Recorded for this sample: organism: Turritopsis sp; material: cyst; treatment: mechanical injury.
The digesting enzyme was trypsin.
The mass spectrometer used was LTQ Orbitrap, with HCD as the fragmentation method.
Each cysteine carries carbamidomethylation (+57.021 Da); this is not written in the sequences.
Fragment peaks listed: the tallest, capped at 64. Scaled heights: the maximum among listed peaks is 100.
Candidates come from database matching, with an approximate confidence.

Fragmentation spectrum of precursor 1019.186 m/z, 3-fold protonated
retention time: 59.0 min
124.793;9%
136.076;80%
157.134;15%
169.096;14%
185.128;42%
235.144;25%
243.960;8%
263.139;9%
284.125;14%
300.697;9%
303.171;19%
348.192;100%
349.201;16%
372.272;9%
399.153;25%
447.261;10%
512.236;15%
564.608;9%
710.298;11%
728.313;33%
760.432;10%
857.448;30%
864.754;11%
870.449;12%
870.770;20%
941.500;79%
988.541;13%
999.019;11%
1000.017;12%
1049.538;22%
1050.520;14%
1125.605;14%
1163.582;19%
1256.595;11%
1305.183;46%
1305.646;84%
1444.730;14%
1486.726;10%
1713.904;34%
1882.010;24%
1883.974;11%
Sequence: AIYVPADDLTDPAPATTFAHLDANTVLSR
How sure: probable
Mods: none | Theoretical neutral mass: 3054.5298 Da | Explained intensity: 65% | Bond coverage: 13 of 28 | Observed mass: 3054.536 Da | Peptide ends: one end was not made by the enzyme
What each peak is:
- 136.076: immonium Y
- 157.134: a2
- 169.096: int(PA)
- 185.128: b2
- 235.144: int(YV-CO)
- 263.139: int(YV)
- 284.125: int(PAD)
- 348.192: b3
- 399.153: int(PADD)
- 447.261: b4
- 512.236: int(PADDL)
- 760.432: y7
- 857.448: y16^2
- 941.500: y18^2
- 988.541: y9
- 999.019: y19^2
- 1049.538: y20^2
- 1125.605: y10
- 1163.582: y22^2
- 1256.595: y24^2
- 1444.730: y13
- 1713.904: y16
- 1882.010: y18